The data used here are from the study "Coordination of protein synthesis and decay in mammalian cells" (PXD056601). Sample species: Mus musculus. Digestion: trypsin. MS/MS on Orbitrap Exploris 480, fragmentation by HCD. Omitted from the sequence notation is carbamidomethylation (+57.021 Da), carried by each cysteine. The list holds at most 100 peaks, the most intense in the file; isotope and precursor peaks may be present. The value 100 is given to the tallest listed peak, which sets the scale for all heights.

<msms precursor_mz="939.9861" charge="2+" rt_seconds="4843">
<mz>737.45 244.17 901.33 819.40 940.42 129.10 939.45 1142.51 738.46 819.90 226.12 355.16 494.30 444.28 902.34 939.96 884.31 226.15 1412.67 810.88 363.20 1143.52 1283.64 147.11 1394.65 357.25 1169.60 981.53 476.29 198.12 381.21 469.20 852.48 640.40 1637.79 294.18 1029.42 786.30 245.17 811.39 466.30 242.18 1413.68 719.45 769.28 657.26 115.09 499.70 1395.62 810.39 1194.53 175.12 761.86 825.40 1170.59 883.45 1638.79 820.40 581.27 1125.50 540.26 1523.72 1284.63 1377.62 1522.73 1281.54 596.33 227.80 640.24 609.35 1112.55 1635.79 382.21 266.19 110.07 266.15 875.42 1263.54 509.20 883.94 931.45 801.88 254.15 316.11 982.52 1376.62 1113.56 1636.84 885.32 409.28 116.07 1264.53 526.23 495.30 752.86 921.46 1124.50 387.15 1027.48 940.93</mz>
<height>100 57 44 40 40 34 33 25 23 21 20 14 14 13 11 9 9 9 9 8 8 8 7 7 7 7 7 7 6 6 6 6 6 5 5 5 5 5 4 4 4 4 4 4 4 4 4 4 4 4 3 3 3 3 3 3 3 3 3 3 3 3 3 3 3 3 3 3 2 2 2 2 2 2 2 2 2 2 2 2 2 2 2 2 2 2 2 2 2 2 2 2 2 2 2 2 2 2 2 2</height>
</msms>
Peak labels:
m/z 147.11: y1
m/z 244.17: y2
m/z 357.25: y3
m/z 444.28: y4
m/z 640.40: y6
m/z 737.45: y7
m/z 852.48: y8
m/z 981.53: y9
m/z 1112.55: y10
m/z 1169.60: y11
m/z 1283.64: y12
m/z 1412.67: y13
m/z 1637.79: y15
m/z 819.40: y15^2
m/z 883.45: y16^2
m/z 242.18: b2
m/z 596.33: b5
m/z 1027.48: b9
m/z 1142.51: b10
m/z 1522.73: b14
m/z 761.86: b14^2
m/z 1635.79: b15
m/z 129.10: y1-18
m/z 226.15: y2-18
m/z 719.45: y7-18
m/z 1394.65: y13-18
m/z 1395.62: y13-17
m/z 1523.72: y14-17
m/z 810.39: y15-18^2
m/z 810.88: y15-17^2
m/z 1124.50: b10-18
m/z 1125.50: b10-17
m/z 752.86: b14-18^2
m/z 198.12: internal-PQ-28
m/z 226.12: internal-PQ
m/z 294.18: internal-PPV
m/z 355.16: internal-PQE
m/z 381.21: internal-PPVS
m/z 469.20: internal-PQEN
m/z 494.30: internal-PPVSL
m/z 526.23: internal-PQENG
m/z 245.17: y2 isotope
m/z 382.21: internal-PPVS isotope
m/z 495.30: internal-PPVSL isotope
m/z 738.46: y7 isotope
m/z 819.90: y15^2 isotope
m/z 820.40: y15^2 2nd isotope
m/z 883.94: y16^2 isotope
m/z 1143.52: b10 isotope
m/z 1284.63: y12 isotope
m/z 1413.68: y13 isotope
m/z 1638.79: y15 isotope
Peptide candidates:
- LKPQENGMEDPPVSLPK (confident, 99%)
Modifications: none
Molecular formula: C82H135N21O27S
Error: +1.0 ppm
Intensity explained: 67%
Species: Mus musculus
Order not fixed by the main ion series: P3-Q4, P12-V13